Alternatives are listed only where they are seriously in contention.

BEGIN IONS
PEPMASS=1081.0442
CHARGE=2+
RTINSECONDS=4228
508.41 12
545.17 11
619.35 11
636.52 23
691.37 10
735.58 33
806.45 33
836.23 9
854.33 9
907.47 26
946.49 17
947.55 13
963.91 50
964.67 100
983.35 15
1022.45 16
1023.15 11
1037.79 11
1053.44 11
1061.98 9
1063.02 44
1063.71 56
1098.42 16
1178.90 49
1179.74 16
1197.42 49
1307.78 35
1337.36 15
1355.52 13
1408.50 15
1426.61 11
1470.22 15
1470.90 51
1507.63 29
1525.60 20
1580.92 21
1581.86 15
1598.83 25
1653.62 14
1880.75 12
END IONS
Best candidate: YAGSALQYEDVGTAVQNLQK(+6) - 99%
PTMs: a heavy SILAC label on K20
Formula: C88[13C]6H147N25O33
Mass error: -2.6 ppm
Bond coverage: 13 of 19
From protein: Vacuolar protein sorting-associated protein VTA1 homolog (Vta1, Q9CR26)
Position in protein: 280-299
Order not fixed by the main ion series: Y1-A2, G3-L6, N17-L18, Q19-K20
Fragment assignments: 508.41 [y4], 545.17 [b6-H2O], 619.35 [y5-NH3], 636.52 [y5], 691.37 [b7], 735.58 [y6], 806.45 [y7], 854.33 [b8], 907.47 [y8], 946.49 [y9-H2O], 947.55 [y9-H2O+i], 963.91 [y18^2], 964.67 [y9], 983.35 [b9], 1063.71 [y10], 1098.42 [b10], 1178.90 [y11], 1179.74 [y11+i], 1197.42 [b11], 1307.78 [y12], 1355.52 [b13], 1408.50 [b14-H2O], 1426.61 [b14], 1470.90 [y13], 1507.63 [b15-H2O], 1525.60 [b15], 1580.92 [y14-H2O], 1581.86 [y14-H2O+i], 1598.83 [y14], 1653.62 [b16], 1880.75 [b18]

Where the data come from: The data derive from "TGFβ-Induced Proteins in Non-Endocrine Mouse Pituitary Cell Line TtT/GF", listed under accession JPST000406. The biological source of the sample is Mus musculus. Conditions of this sample: strain: TtT/GF; material: cultured cells; silac mix: vehicle (light) and TGFβ (heavy); fraction: fraction 4. Proteolysis: trypsin. The spectra were recorded on LTQ Orbitrap. The fragment scans are low resolution (about ±0.5 m/z).